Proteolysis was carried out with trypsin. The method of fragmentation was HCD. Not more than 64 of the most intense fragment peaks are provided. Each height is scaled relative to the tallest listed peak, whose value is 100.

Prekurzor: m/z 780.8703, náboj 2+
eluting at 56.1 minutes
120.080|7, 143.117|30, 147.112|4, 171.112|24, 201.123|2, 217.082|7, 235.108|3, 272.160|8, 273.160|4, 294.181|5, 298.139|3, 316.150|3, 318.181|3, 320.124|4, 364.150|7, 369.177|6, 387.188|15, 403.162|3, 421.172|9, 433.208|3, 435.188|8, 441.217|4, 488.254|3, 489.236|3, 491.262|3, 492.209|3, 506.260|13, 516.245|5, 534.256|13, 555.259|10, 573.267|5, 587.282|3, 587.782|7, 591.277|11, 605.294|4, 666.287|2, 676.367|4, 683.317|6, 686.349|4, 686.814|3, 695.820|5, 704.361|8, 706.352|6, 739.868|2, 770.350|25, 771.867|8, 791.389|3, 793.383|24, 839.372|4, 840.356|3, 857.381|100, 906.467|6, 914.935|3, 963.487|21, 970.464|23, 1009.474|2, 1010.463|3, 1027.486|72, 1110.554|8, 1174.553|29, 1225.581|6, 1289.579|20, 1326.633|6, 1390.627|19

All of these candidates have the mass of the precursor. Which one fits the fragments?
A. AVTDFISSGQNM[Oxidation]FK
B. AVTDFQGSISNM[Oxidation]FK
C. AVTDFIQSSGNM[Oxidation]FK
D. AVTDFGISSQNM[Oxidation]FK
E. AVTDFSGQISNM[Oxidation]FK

The answer is AVTDFGISSQNM[Oxidation]FK, option D.

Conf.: 99%
Peak identities: 147.112 -> y1 | 294.181 -> y2 | 441.217 -> y3 | 555.259 -> y4 | 683.317 -> y5 | 770.350 -> y6 | 857.381 -> y7 | 970.464 -> y8 | 1027.486 -> y9 | 1174.553 -> y10 | 587.782 -> y10^2+ | 1289.579 -> y11 | 1390.627 -> y12 | 695.820 -> y12^2+ | 171.112 -> b2 | 272.160 -> b3 | 387.188 -> b4 | 534.256 -> b5 | 591.277 -> b6 | 704.361 -> b7 | 791.389 -> b8 | 491.262 -> y4-CH4SO | 666.287 -> y5-NH3 | 706.352 -> y6-CH4SO | 793.383 -> y7-CH4SO | 839.372 -> y7-H2O | 840.356 -> y7-NH3 | 906.467 -> y8-CH4SO | 963.487 -> y9-CH4SO | 1009.474 -> y9-H2O | 1010.463 -> y9-NH3 | 1110.554 -> y10-CH4SO | 1225.581 -> y11-CH4SO | 1326.633 -> y12-CH4SO | 686.814 -> y12-H2O^2+ | 369.177 -> b4-H2O | 516.245 -> b5-H2O | 573.267 -> b6-H2O | 686.349 -> b7-H2O | 143.117 -> a2 | 506.260 -> a5 | 676.367 -> a7 | 771.867 -> prec-H2O^2+ | 201.123 -> internal VT | 217.082 -> internal TD | 298.139 -> internal VTD-H2O | 316.150 -> internal VTD | 318.181 -> internal FGI | 320.124 -> internal DFG | 364.150 -> internal TDF | 421.172 -> internal TDFG | 433.208 -> internal DFGI | 120.080 -> immonium F